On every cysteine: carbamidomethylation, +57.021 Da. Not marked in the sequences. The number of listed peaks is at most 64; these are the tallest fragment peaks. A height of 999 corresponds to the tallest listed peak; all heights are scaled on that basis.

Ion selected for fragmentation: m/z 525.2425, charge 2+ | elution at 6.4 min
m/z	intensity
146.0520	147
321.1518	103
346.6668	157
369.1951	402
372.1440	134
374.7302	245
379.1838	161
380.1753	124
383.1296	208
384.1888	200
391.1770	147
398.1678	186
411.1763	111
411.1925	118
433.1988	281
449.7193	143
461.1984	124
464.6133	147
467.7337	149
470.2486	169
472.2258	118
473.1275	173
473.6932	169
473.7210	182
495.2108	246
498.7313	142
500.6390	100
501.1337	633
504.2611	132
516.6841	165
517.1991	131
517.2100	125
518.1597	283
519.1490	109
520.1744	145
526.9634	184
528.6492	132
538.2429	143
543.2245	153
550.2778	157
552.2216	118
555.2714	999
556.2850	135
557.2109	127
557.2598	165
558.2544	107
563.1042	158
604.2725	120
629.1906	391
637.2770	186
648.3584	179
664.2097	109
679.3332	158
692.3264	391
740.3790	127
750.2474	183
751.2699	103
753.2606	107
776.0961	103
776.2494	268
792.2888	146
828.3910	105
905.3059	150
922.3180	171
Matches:
  DLEHWHGR | 99%
Formula: C46H64N16O13
Calculated monoisotopic mass: 1048.4839 Da
Precursor error: -12.8 ppm
Backbone bonds with an ion: 5 of 7
Ions assigned: 555.2714 = y4, 369.1951 = y3, 692.3264 = y5, 495.2108 = b4, 346.6668 = y5^2+, 467.7337 = y7^2+, 538.2429 = y4-NH3, 461.1984 = HWH internal, 411.1925 = y6^2+

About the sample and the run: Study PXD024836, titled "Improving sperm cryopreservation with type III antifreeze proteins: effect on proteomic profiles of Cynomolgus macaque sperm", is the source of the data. The sample: organism: Macaca fascicularis; material: sperm. Proteins were proteolysed with trypsin. The mass spectrometer used for acquisition was timsTOF Pro.